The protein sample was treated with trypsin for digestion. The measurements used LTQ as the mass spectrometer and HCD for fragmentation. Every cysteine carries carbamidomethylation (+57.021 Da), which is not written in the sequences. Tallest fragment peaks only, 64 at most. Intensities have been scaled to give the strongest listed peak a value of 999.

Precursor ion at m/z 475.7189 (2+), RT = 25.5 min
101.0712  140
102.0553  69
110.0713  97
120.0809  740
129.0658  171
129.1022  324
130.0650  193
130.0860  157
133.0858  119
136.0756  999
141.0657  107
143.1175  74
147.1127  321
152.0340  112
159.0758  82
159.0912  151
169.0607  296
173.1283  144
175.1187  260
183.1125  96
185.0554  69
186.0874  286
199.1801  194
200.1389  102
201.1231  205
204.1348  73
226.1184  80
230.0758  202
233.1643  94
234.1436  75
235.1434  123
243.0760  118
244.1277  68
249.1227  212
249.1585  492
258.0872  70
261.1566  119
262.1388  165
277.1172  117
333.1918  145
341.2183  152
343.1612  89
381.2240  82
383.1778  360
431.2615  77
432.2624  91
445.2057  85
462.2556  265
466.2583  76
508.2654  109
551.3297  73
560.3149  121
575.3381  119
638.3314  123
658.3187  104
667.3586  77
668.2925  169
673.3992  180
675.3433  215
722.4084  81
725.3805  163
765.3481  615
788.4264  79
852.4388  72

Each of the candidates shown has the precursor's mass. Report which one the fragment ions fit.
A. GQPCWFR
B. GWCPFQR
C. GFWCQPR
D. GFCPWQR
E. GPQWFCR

It is A, GQPCWFR. Compare the matched b and y ions: 6 for A, 1 for B, 1 for C, 1 for D and 2 for E.

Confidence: 0.90
Fragment annotation:
101.07	imm Q
120.08	imm F
159.09	imm W
169.06	b2-NH3
175.12	y1
186.09	b2
383.18	y5++
508.27	y3
668.29	y4
765.35	y5